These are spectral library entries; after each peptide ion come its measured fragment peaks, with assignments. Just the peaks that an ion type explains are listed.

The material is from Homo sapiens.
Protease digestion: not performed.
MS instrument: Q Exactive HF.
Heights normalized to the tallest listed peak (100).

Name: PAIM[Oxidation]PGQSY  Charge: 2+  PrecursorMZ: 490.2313
[
[70.066 54] <imm P>
[84.045 15] <imm Q-NH3>
[86.097 42] <imm L/I>
[101.071 23] <imm Q>
[136.075 82] <imm Y>
[141.102 13] <a2>
[157.133 5] <int AI-CO>
[169.096 22] <b2>
[182.080 100] <y1>
[185.128 3] <int AI>
[245.096 3] <int M[Oxidation]P>
[251.101 7] <y2-H2O>
[261.126 7] <int IM[Oxidation]>
[269.112 42] <y2>
[282.180 20] <b3>
[283.139 17] <int PGQ>
[365.218 8] <b4-CH4SO>
[370.171 5] <int PGQS>
[429.215 48] <b4>
[430.167 3] <int M[Oxidation]PGQ>
[519.289 5] <b6-CH4SO>
[534.221 4] <y5-NH3>
[551.243 8] <y5>
[583.288 6] <b6>
[711.348 6] <b7>
]
Confidence in the match: almost certain

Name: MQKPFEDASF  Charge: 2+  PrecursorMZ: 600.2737
[
[84.045 19] <imm E-H2O>
[84.081 26] <imm K-NH3>
[101.071 15] <imm Q>
[102.055 9] <imm E>
[104.053 51] <imm M>
[120.081 100] <imm F>
[166.086 64] <y1>
[235.108 4] <y2-H2O>
[243.080 9] <b2-NH3>
[253.118 39] <y2>
[260.106 24] <b2>
[374.170 12] <int PFE>
[489.197 9] <int PFED>
[560.240 8] <int PFEDA>
[647.264 5] <int PFEDAS>
[812.341 6] <y7>
[876.387 4] <b7>
[940.445 7] <y8>
[947.424 4] <b8>
]
Confidence in the match: almost certain

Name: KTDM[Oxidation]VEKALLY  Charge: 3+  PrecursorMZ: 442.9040
[
[102.055 3] <imm E>
[136.075 100] <imm Y>
[182.081 93] <y1>
[295.165 4] <y2>
[313.223 2] <int KAL>
[345.176 5] <b3>
[426.305 4] <int KALL>
[428.214 7] <b4-CH4SO>
[451.225 7] <b8-H2O++>
[460.230 8] <b8++>
[492.212 3] <b4>
[507.766 2] <b9-H2O++>
[516.771 9] <b9++>
[563.283 4] <a5>
[591.280 5] <b5>
[656.322 3] <b6-CH4SO>
[720.327 5] <b6>
[784.417 4] <b7-CH4SO>
[848.421 7] <b7>
[855.449 3] <b8-CH4SO>
[901.446 3] <b8-H2O>
]
Confidence in the match: almost certain

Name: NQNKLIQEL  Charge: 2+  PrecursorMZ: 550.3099
[
[84.045 22] <imm E-H2O>
[84.081 18] <imm K-NH3>
[86.097 100] <imm L/I>
[87.056 20] <a1>
[101.071 21] <imm Q>
[102.055 17] <imm E>
[132.102 36] <y1>
[225.099 3] <b2-H2O>
[226.082 10] <b2-NH3>
[242.148 7] <int IQ>
[243.108 16] <b2>
[243.134 34] <b4++>
[258.108 7] <int QE>
[261.144 5] <y2>
[356.228 5] <int NKL>
[357.150 3] <b3>
[371.193 13] <y3-H2O>
[468.221 4] <b4-NH3>
[469.312 6] <int NKLI>
[485.253 3] <b4>
[580.333 6] <b5-H2O>
[581.309 4] <b5-NH3>
[597.372 3] <y5-H2O>
[598.328 14] <b5>
[694.386 4] <b6-NH3>
[711.419 8] <b6>
[839.477 4] <b7>
[857.508 4] <y7>
]
Confidence in the match: almost certain